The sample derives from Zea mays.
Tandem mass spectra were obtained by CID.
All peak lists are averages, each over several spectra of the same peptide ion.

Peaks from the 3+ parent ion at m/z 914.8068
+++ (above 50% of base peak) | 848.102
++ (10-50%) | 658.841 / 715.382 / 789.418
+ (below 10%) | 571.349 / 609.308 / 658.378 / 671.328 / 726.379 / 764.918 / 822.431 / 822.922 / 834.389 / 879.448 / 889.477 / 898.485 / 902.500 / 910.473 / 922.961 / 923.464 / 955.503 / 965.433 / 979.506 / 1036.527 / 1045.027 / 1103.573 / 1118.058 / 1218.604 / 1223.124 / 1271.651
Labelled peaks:
671.328  b(6)
726.379  y(13) 2+
834.389  b(7)
848.102  y(22) 3+
889.477  y(16) 2+
898.485  y(8)
922.961  b(16) 2+
923.464  b(16) 2+ 13C
965.433  b(8)
1036.527  y(18) 2+
1118.058  y(19) 2+
1223.124  y(21) 2+
1271.651  y(22) 2+
Rank 1: AEPPIYYMPTKPIIDDPAIVEQNK
Assignment confidence: 0.90
Competing matches: none in contention
PTMs: none
Elemental formula: C126H196N28O38S
Monoisotopic mass: 2741.3986 Da
Matched intensity: 58%
Order taken from the database: A1-E2, P4-I5, P9-K11, P12-D16, P17-K24